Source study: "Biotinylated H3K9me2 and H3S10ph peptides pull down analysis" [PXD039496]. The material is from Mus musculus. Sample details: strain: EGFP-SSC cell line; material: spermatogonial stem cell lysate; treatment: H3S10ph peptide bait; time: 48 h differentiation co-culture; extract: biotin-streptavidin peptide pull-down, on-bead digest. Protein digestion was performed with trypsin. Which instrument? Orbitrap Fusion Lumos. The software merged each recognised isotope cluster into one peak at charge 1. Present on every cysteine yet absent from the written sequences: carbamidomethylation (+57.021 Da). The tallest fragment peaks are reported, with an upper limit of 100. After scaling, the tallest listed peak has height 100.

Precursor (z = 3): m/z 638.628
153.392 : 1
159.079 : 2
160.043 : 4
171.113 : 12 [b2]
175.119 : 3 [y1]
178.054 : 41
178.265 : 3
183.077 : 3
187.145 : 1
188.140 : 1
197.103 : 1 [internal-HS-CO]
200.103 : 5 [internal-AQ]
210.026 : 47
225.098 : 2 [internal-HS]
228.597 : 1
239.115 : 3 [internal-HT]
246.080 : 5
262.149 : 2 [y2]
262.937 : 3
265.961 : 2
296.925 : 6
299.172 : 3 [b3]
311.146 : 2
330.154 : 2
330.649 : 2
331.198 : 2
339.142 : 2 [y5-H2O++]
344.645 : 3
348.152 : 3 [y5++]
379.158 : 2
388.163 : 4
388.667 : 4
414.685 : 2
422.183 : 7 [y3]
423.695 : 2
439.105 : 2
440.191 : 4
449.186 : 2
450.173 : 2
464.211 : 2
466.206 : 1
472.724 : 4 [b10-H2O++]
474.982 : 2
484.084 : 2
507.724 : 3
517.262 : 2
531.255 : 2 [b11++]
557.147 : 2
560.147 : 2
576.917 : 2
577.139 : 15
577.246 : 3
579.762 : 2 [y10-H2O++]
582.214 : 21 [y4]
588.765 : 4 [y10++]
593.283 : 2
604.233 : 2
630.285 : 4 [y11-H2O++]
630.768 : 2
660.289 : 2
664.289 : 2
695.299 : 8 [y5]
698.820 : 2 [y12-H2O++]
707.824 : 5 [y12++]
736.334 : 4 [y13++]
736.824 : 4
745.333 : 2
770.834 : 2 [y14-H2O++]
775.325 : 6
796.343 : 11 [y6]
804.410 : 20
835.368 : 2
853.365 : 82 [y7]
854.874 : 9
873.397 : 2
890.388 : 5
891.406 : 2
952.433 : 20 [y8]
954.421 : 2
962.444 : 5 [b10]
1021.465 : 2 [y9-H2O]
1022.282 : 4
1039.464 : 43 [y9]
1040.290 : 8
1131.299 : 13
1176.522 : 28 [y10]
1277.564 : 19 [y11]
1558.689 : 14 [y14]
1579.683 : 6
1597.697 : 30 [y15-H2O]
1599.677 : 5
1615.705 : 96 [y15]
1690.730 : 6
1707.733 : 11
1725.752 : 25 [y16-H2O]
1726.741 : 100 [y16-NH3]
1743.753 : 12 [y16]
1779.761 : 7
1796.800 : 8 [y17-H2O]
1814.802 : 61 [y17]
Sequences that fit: {"VAQGSGHTHSVGTICCSR": "99%"}
Elemental formula: C75H124N28O27S2; Calculated mass: 1912.8632 Da; Backbone bonds with an ion: 17 of 17; Species: Mus musculus; Peptide ends: one end was not made by the enzyme; Order taken from the database: none